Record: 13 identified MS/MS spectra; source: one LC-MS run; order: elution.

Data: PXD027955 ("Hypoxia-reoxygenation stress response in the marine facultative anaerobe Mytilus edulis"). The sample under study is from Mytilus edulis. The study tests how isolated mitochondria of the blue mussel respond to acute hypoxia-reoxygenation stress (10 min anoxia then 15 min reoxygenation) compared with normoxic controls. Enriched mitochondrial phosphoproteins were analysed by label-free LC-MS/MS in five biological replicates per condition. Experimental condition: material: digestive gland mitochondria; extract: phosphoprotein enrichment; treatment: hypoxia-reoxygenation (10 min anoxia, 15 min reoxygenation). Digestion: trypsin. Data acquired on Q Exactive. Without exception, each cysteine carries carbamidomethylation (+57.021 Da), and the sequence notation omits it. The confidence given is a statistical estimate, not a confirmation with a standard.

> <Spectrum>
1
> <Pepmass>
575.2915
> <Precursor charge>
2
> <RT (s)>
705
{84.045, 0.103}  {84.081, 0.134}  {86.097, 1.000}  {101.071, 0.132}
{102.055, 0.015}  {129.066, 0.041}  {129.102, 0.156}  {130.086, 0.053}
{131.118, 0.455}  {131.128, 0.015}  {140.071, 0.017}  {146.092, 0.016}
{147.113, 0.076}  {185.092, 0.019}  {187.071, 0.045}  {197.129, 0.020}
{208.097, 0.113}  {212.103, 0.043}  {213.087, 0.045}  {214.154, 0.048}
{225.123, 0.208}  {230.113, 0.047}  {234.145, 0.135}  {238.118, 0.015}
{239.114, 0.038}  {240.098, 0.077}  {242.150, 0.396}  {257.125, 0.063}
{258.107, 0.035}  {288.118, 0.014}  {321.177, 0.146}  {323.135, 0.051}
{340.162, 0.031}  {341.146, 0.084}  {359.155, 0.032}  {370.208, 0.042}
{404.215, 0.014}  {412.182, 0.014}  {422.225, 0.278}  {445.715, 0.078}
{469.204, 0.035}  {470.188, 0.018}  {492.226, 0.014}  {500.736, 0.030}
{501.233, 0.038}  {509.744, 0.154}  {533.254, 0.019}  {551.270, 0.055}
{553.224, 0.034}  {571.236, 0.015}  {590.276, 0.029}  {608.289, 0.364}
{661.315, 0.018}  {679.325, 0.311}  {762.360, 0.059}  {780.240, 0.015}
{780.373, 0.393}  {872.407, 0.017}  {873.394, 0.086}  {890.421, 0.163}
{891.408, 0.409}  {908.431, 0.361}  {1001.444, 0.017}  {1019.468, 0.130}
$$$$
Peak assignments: 84.045 [immonium E-18], 84.081 [immonium K-17], 86.097 [immonium L/I], 101.071 [immonium Q], 102.055 [immonium E], 129.066 [int. AG], 129.102 [y1-18], 130.086 [y1-17], 147.113 [y1], 187.071 [int. GE], 212.103 [int. QT-18], 214.154 [a2], 225.123 [b2-17], 230.113 [int. QT], 234.145 [y2], 240.098 [int. AGE-18], 242.150 [b2], 257.125 [int. QQ], 258.107 [int. AGE], 288.118 [int. GET], 321.177 [y3], 359.155 [int. TAGE], 370.208 [b3], 404.215 [y4-18], 422.225 [y4], 445.715 [y9-18^2], 509.744 [y10-18^2], 533.254 [y5-18], 551.270 [y5], 590.276 [y6-18], 608.289 [y6], 661.315 [y7-18], 679.325 [y7], 762.360 [y8-18], 780.373 [y8], 890.421 [y9-18], 891.408 [y9-17], 908.431 [y9], 1019.468 [y10-17]
Best candidate: LQQTAGETSSK (prob. 0.99)
Modifications: none | Organism: Mytilus edulis

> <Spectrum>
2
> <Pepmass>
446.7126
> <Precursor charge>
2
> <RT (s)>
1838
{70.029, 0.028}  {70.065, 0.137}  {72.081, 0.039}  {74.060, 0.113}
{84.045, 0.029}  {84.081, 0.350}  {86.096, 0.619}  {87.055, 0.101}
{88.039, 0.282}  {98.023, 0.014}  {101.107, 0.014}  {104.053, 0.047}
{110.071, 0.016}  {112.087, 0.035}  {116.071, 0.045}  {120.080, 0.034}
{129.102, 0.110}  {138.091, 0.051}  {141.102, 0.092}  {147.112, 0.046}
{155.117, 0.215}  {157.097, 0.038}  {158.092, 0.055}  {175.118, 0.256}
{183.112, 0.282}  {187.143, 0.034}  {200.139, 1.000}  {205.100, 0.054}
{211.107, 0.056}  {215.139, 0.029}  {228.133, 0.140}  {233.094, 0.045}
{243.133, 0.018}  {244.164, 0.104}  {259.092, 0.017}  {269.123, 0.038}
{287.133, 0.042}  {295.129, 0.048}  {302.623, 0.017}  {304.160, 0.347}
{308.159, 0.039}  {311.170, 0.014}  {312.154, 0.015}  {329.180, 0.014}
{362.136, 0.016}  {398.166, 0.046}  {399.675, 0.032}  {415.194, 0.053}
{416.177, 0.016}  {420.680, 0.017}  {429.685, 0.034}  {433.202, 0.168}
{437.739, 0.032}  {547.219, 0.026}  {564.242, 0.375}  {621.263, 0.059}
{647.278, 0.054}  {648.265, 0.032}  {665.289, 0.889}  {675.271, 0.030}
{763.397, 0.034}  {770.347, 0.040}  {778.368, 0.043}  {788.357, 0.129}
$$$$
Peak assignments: 74.060 [immonium T], 84.045 [immonium E-18], 86.096 [immonium L/I], 87.055 [a1], 104.053 [immonium M], 112.087 [immonium R-17], 158.092 [y1-17], 175.118 [y1], 187.143 [int. LT-28], 200.139 [a2], 205.100 [int. TM-28], 211.107 [b2-17], 215.139 [int. LT], 228.133 [b2], 233.094 [int. TM], 259.092 [int. EE], 287.133 [y2-17], 304.160 [y2], 311.170 [b3-18], 312.154 [b3-17], 329.180 [b3], 362.136 [int. TME], 415.194 [y3-18], 416.177 [y3-17], 433.202 [y3], 547.219 [y4-17], 564.242 [y4], 647.278 [y5-18], 648.265 [y5-17], 665.289 [y5], 778.368 [y6]
Best candidate: NLTMEER (prob. 0.99)
Modifications: none

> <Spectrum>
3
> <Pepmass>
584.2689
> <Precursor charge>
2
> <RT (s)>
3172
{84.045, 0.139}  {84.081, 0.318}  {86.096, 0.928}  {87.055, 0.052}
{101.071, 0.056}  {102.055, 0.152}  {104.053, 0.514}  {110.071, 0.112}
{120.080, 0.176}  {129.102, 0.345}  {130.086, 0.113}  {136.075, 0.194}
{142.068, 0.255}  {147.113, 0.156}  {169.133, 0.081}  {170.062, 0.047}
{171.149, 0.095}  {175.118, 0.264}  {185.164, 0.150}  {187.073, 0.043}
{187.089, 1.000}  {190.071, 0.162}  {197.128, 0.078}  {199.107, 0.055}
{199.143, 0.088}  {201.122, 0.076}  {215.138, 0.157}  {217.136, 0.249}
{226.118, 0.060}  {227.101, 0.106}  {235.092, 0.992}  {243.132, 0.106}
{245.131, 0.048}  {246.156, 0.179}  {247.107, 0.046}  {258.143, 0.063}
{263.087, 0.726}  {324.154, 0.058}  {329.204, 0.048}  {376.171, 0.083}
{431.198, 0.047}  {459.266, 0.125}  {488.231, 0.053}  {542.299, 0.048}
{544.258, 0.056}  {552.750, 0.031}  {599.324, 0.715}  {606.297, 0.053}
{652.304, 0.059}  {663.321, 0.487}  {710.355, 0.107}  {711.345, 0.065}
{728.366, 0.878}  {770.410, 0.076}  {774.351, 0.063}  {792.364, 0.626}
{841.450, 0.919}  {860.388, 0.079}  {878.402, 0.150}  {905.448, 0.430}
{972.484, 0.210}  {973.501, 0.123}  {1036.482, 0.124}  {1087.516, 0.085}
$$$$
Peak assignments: 84.045 [immonium E-18], 86.096 [immonium L/I], 87.055 [immonium N], 102.055 [immonium E], 104.053 [immonium M], 175.118 [y1], 235.092 [a2], 246.156 [y2], 263.087 [b2], 376.171 [b3], 459.266 [y4], 542.299 [y5-64], 599.324 [y6-64], 606.297 [y5], 663.321 [y6], 728.366 [y7-64], 774.351 [y7-18], 792.364 [y7], 841.450 [y8-64], 905.448 [y8], 972.484 [y9-64], 1036.482 [y9]
Best candidate: MMIEGM[Oxidation]NVAR (prob. 0.99)
Modifications: oxidation on M6 | Organism: Mytilus edulis

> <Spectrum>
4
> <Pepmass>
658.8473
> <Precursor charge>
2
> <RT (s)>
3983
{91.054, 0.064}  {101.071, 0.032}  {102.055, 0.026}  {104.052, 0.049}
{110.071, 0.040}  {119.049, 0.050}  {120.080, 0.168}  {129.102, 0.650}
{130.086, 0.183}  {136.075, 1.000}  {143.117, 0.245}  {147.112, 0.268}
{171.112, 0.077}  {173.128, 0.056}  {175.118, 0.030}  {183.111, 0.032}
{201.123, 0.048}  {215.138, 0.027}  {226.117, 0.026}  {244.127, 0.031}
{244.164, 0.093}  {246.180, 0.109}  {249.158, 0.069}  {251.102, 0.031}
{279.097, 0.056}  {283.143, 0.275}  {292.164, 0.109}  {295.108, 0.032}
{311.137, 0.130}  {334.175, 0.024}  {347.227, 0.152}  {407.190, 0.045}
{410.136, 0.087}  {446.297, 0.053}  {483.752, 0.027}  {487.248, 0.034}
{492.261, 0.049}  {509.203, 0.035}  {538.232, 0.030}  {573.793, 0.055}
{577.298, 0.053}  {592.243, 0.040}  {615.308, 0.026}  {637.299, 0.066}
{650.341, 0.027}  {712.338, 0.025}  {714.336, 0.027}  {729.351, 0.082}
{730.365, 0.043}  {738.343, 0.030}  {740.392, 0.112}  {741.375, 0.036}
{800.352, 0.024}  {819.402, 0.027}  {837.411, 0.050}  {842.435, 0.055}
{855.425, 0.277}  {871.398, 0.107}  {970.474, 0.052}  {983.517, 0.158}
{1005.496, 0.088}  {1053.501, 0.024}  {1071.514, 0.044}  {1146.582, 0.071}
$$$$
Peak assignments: 104.052 [immonium M], 129.102 [y1-18], 130.086 [y1-17], 136.075 [immonium Y], 143.117 [a2], 147.112 [y1], 171.112 [b2], 173.128 [int. VT-28], 183.111 [int. VT-18], 201.123 [int. VT], 244.127 [int. KD], 246.180 [y2], 251.102 [int. DY-28], 279.097 [int. DY], 292.164 [int. YK], 295.108 [int. YM], 334.175 [b3], 347.227 [y3], 407.190 [int. YKD], 410.136 [int. DYM], 446.297 [y4], 483.752 [y8-17^2], 492.261 [y8^2], 509.203 [int. DYMV], 538.232 [int. KDYM], 573.793 [y9^2], 577.298 [b5], 740.392 [y6], 837.411 [y7-18], 855.425 [y7], 871.398 [b7], 970.474 [b8], 983.517 [y8], 1053.501 [b9-18], 1071.514 [b9], 1146.582 [y9]
Best candidate: GLYKDYMVTVK (prob. 0.99)
Modifications: none | Organism: Mytilus edulis

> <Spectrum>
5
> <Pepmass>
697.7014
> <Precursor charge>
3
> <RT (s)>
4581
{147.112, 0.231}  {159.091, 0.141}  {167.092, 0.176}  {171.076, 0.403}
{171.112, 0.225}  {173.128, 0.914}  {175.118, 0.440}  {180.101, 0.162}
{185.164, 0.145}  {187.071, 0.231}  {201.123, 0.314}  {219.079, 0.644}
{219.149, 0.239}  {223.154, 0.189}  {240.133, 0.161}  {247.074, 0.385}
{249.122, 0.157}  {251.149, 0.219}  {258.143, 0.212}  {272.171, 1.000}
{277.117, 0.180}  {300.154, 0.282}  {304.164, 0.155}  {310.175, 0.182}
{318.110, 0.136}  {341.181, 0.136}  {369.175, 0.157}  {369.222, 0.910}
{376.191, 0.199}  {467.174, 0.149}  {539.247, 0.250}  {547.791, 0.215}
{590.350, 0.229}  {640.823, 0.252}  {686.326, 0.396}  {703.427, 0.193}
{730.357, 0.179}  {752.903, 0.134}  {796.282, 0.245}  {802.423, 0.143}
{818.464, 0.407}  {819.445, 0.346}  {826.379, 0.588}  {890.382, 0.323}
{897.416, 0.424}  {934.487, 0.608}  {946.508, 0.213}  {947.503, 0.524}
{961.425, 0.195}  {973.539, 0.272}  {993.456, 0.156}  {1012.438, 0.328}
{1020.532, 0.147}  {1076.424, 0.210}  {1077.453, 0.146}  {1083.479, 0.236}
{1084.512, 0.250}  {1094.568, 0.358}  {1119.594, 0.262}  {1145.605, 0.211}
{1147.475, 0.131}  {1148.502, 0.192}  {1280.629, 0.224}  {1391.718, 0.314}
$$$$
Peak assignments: 147.112 [y1], 173.128 [a2], 201.123 [b2], 310.175 [y2], 369.175 [b4-18], 752.903 [y14^2], 934.487 [y8], 1119.594 [y10], 1391.718 [y13]
Best candidate: TVEGTVLGSQGKPLEVGEYK (prob. 0.90)
Modifications: none | Organism: Mytilus edulis
Probably co-isolated: LGEFEDLSKVEK, charge 2, m/z 697.36; its peaks: 171.112 [b2], 300.154 [b3], 590.350 [y5], 818.464 [y7], 947.503 [y8], 1094.568 [y9], 1280.629 [y11]

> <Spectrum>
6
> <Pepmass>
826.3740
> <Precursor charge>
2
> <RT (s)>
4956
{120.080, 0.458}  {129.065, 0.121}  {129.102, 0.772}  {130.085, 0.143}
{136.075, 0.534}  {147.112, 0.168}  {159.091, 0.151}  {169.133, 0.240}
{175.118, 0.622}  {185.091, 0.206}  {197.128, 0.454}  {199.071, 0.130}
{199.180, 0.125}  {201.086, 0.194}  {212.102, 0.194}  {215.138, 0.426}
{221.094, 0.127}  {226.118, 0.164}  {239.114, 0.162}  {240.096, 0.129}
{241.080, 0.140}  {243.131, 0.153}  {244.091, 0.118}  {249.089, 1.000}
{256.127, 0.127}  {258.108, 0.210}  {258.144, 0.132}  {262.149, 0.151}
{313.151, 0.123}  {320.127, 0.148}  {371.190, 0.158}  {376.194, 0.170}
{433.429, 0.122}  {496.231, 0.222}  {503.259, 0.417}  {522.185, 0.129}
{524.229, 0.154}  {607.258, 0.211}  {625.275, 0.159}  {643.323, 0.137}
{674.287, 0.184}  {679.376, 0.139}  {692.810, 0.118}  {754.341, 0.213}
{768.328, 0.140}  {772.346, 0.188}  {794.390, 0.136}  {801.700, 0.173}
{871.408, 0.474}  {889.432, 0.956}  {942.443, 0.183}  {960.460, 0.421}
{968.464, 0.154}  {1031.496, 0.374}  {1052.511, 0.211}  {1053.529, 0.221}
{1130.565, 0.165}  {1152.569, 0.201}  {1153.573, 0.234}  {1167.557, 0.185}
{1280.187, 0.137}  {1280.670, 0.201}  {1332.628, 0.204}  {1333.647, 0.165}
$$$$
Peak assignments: 120.080 [immonium F], 185.091 [b2-64], 221.094 [a2], 249.089 [b2], 256.127 [b3-64], 320.127 [b3], 503.259 [y4], 522.185 [b5], 524.229 [int. PSAMH], 625.275 [int. PSAMHT], 674.287 [b7-18], 871.408 [y8-18], 942.443 [y9-18], 960.460 [y9], 1031.496 [y10], 1130.565 [y11], 1332.628 [y13]
Best candidate: M[Oxidation]TASDVAAPSAMHTFV (prob. 0.90)
Modifications: oxidation on M1 | Organism: Mytilus edulis

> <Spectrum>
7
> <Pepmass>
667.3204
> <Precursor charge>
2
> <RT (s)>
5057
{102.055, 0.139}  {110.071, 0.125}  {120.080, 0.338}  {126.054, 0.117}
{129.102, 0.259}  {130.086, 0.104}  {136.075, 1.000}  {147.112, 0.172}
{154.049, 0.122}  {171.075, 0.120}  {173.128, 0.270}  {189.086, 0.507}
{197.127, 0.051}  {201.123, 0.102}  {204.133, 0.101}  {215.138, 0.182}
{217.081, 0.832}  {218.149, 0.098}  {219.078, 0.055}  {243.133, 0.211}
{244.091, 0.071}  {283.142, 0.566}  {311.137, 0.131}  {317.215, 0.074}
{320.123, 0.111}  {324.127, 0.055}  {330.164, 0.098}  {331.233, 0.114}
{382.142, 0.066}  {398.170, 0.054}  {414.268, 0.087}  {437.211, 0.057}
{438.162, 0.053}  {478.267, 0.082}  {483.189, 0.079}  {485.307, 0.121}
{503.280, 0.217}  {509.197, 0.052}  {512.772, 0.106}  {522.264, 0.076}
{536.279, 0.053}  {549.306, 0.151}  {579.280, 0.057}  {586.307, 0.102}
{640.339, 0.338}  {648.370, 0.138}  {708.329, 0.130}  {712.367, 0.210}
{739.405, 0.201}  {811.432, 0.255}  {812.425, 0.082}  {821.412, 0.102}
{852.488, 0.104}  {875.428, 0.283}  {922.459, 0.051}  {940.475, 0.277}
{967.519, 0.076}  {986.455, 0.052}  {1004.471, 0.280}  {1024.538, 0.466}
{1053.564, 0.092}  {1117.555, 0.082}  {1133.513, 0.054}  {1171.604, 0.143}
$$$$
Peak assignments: 102.055 [immonium E], 129.102 [y1-18], 130.086 [y1-17], 147.112 [y1], 173.128 [a2], 201.123 [b2], 330.164 [b3], 875.428 [y7], 986.455 [y8-18], 1004.471 [y8], 1133.513 [y9]
Best candidate: SLEEEEEEVLK (prob. 0.90)
Modifications: none | Organism: Mytilus edulis
Probably co-isolated: YFGDIVHGELGK, charge 2, m/z 667.84; its peaks: 204.133 [y2], 311.137 [b2], 317.215 [y3], 503.280 [y5], 640.339 [y6], 739.405 [y7], 852.488 [y8], 967.519 [y9], 1024.538 [y10], 1171.604 [y11]

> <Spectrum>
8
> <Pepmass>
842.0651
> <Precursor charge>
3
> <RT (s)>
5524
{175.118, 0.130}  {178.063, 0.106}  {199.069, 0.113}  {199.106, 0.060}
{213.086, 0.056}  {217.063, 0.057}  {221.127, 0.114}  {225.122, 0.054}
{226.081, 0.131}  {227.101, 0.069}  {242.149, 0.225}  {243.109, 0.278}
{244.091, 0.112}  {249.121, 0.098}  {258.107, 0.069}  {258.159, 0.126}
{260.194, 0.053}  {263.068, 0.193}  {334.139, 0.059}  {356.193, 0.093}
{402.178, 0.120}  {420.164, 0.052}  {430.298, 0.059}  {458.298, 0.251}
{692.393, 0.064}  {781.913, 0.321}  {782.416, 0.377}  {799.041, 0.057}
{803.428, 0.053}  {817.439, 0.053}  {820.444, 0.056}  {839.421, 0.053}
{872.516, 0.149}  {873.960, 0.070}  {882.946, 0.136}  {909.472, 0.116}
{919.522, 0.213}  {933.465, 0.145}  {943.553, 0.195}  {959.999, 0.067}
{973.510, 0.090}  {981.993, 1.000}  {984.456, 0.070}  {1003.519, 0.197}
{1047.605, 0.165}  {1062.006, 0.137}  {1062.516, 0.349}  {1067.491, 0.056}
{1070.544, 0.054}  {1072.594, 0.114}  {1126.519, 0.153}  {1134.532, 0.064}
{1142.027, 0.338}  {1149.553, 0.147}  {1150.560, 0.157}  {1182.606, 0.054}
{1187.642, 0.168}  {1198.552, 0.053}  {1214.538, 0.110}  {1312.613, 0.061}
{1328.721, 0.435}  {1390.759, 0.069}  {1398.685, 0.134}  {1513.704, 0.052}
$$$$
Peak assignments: 175.118 [y1], 225.122 [b2-17], 242.149 [b2], 402.178 [b3], 781.913 [y15^2], 782.416 [y15^2+i], 839.421 [y16^2], 882.946 [y17^2], 933.465 [y18^2], 981.993 [y19^2], 1062.006 [y20^2], 1142.027 [y21^2]
Best candidate: LQCCPTSDGSGAAILASEEFVRR (prob. 0.90)
Modifications: only the fixed ones

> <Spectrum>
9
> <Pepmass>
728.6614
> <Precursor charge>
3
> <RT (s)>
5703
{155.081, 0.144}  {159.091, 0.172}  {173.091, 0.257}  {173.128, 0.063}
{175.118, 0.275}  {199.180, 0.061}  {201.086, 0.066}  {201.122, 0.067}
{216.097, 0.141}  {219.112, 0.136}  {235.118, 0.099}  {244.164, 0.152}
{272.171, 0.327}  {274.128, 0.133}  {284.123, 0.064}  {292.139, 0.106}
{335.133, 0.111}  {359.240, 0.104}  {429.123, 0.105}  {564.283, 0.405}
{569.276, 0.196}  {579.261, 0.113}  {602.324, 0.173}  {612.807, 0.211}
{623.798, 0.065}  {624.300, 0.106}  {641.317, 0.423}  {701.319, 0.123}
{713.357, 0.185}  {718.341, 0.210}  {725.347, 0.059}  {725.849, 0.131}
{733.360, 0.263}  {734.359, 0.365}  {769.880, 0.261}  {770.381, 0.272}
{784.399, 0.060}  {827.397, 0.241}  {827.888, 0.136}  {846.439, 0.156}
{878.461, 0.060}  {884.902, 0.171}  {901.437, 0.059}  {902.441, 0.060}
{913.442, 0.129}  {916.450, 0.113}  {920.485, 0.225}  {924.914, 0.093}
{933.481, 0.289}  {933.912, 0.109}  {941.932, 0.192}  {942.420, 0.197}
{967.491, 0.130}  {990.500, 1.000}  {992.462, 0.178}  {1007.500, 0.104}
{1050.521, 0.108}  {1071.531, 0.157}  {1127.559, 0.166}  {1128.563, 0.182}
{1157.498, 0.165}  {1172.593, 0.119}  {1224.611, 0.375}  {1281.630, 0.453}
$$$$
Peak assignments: 155.081 [int. GP], 159.091 [immonium W], 173.091 [a2], 173.128 [int. SL-28], 175.118 [y1], 201.086 [b2], 201.122 [int. SL], 216.097 [int. TN], 235.118 [int. PH], 284.123 [b3-18], 292.139 [int. GPH], 359.240 [y3], 564.283 [y10^2], 602.324 [y5], 612.807 [y11^2], 641.317 [y12^2], 725.347 [y13-18^2], 725.849 [y13-17^2], 733.360 [y6], 734.359 [y13^2], 769.880 [y14^2], 770.381 [y14^2+i], 827.397 [y15^2], 846.439 [y7], 884.902 [y16^2], 916.450 [y8-17], 933.481 [y8], 941.932 [y17^2], 990.500 [y9], 992.462 [y18^2], 1127.559 [y10], 1128.563 [y10+i], 1224.611 [y11], 1281.630 [y12]
Best candidate: EATNDDAWGPHGSLMNEIAR (prob. 0.99)
Modifications: none | Organism: Mytilus edulis

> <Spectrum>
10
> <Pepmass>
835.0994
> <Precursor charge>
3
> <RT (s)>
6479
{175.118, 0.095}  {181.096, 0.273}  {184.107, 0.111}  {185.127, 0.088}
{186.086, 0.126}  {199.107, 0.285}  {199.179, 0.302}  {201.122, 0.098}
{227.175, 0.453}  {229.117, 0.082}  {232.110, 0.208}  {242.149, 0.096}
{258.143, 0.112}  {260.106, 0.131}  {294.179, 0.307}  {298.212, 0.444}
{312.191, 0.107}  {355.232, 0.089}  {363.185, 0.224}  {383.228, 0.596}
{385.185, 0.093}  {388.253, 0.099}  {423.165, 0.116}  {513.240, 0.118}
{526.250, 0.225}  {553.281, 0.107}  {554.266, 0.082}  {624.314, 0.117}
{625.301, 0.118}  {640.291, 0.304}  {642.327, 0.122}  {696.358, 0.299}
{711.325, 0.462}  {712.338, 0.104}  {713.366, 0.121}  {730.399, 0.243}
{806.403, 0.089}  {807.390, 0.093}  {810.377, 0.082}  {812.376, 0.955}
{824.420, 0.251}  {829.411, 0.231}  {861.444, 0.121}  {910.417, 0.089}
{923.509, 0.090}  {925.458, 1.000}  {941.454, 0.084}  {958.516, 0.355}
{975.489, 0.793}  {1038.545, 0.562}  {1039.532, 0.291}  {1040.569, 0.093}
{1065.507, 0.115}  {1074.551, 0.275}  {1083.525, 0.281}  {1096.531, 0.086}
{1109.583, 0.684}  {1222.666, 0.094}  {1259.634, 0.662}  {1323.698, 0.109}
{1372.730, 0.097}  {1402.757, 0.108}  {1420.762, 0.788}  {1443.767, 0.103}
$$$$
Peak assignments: 181.096 [int. PT-18], 185.127 [int. IA], 186.086 [int. AN], 199.107 [int. PT], 199.179 [int. II-28], 227.175 [int. II], 232.110 [a2], 258.143 [y2-18], 260.106 [b2], 294.179 [int. PTI-18], 298.212 [int. IAI], 312.191 [int. PTI], 363.185 [y3], 383.228 [int. PTIA], 526.250 [y4], 553.281 [b5-18], 554.266 [b5-17], 624.314 [b6-18], 625.301 [b6-17], 640.291 [y5], 642.327 [b6], 711.325 [y6], 713.366 [b7], 810.377 [b8-17], 812.376 [y7], 925.458 [y8], 1038.545 [y9], 1065.507 [b10-18], 1083.525 [b10], 1109.583 [y10], 1222.666 [y11], 1323.698 [y12], 1402.757 [y13-18], 1420.762 [y13]
Best candidate: QMPTIAANQQPTIAIITANYSEK (prob. 0.99)
Modifications: none

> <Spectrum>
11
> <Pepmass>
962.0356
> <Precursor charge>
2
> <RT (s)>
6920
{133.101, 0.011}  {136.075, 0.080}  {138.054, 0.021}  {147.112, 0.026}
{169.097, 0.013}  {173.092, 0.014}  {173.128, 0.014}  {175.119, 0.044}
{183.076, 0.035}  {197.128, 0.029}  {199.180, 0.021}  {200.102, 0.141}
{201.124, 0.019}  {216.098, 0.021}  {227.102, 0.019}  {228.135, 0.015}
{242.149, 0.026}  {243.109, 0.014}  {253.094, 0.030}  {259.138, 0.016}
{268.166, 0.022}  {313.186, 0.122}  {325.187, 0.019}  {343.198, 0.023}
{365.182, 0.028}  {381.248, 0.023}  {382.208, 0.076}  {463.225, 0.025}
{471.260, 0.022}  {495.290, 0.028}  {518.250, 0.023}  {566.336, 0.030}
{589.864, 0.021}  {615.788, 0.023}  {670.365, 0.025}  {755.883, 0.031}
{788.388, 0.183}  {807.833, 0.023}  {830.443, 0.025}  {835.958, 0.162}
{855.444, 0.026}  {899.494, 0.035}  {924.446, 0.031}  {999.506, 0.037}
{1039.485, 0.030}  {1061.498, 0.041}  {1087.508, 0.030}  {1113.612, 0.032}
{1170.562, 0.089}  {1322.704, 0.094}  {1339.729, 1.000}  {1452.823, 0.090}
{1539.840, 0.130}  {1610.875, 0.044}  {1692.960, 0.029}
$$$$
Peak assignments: 173.128 [int. SL-28], 175.119 [y1], 183.076 [b2-17], 200.102 [b2], 201.124 [int. SL], 227.102 [int. PE], 242.149 [int. QL], 243.109 [int. QN], 313.186 [b3], 325.187 [int. TLQ-18], 343.198 [int. TLQ], 471.260 [b5], 566.336 [b6-18], 670.365 [y11^2], 899.494 [y7], 1322.704 [y11-17], 1339.729 [y11], 1452.823 [y12], 1539.840 [y13], 1610.875 [y14]
Best candidate: AQLASLPETLQNQLLQR (prob. 0.90)
Modifications: none | Organism: Mytilus edulis

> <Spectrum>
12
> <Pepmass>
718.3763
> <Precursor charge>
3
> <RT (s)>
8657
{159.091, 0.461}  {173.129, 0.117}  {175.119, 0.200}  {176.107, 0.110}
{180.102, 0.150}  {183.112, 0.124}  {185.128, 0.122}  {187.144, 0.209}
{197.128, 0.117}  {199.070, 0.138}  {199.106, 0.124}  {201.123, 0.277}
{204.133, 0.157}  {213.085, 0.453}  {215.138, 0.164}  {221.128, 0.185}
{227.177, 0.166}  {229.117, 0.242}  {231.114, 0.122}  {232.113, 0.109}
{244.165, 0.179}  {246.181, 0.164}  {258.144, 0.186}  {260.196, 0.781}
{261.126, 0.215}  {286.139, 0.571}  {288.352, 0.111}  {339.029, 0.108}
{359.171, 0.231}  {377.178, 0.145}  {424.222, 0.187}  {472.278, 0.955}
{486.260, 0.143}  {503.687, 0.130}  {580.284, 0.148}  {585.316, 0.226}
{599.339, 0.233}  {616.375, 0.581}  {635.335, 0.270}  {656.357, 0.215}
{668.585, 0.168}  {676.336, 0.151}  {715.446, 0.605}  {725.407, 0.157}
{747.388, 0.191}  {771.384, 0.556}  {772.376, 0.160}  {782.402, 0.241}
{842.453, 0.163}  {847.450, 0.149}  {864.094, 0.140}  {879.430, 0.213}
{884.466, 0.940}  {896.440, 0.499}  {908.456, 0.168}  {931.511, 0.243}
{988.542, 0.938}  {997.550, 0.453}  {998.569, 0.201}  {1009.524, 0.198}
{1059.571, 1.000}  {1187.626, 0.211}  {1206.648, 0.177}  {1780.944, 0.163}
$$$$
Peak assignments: 258.144 [a3], 260.196 [y2], 286.139 [b3], 472.278 [y4], 635.335 [y5], 656.357 [b6], 771.384 [b7], 782.402 [y6], 884.466 [b8], 896.440 [y7], 997.550 [b9], 1009.524 [y8]
Best candidate: DGLLKEDLLM[Oxidation]LNFYPDLK (prob. 0.99)
Modifications: oxidation on M10

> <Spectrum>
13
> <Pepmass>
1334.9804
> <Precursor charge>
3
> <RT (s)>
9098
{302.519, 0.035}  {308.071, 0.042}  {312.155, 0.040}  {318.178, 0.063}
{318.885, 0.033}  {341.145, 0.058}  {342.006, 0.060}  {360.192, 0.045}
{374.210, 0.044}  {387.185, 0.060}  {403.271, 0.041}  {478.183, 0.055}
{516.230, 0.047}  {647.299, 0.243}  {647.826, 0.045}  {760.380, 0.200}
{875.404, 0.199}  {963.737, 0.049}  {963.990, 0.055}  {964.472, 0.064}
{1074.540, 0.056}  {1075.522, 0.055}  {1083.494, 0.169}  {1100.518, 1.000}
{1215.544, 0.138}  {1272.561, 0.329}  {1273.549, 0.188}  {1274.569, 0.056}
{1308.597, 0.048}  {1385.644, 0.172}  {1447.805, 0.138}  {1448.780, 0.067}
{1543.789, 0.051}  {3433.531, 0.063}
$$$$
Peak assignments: 308.071 [int. CM[Oxidation]], 318.178 [b3], 341.145 [int. DPQ], 387.185 [y3-18], 516.230 [y4-17], 647.299 [y5], 760.380 [y6], 875.404 [y7], 1083.494 [y9-17], 1100.518 [y9], 1215.544 [y10], 1272.561 [y11], 1385.644 [y12], 1447.805 [b12]
Best candidate: LFGIESWKPYLLSGFADVSSLCM[Oxidation]IGDPQDLNQEEK (prob. 0.90)
Modifications: oxidation on M23 | Organism: Mytilus edulis